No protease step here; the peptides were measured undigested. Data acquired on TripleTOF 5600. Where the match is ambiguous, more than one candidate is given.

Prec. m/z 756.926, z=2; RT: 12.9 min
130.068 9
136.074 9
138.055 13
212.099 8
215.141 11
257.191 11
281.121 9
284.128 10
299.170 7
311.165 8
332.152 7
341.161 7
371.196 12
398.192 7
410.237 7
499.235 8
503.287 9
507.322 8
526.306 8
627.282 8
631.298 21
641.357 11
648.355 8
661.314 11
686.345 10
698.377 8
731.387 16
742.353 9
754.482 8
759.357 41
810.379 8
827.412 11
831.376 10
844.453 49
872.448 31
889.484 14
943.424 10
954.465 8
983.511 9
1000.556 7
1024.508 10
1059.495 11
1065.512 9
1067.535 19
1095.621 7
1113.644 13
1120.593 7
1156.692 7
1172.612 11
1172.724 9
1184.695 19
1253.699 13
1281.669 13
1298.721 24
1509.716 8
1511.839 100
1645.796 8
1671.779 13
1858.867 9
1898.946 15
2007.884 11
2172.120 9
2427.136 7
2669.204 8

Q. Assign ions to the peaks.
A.
215.141: y(2) +PV
754.482: y(7)
631.298: b(6)
759.357: b(7) +Q
872.448: b(8) +I
1000.556: b(9) +K
1113.644: b(10) +I
1184.695: b(11) +A
1298.721: b(12) +N
698.377: b(13)(2+) +P
398.192: b(3)-H2O
742.353: b(7)-NH3
983.511: b(9)-NH3
1095.621: b(10)-H2O
1281.669: b(12)-NH3
641.357: b(12)-NH3(2+)
844.453: a(8)
299.170: internal IAN

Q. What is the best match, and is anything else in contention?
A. RQMSGAQIKIANPV (secure)

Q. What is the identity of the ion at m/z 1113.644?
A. The peak at m/z 1113.644 is the ion b(10), which here means the first 10 residues (RQMSGAQIKI), charge 1+.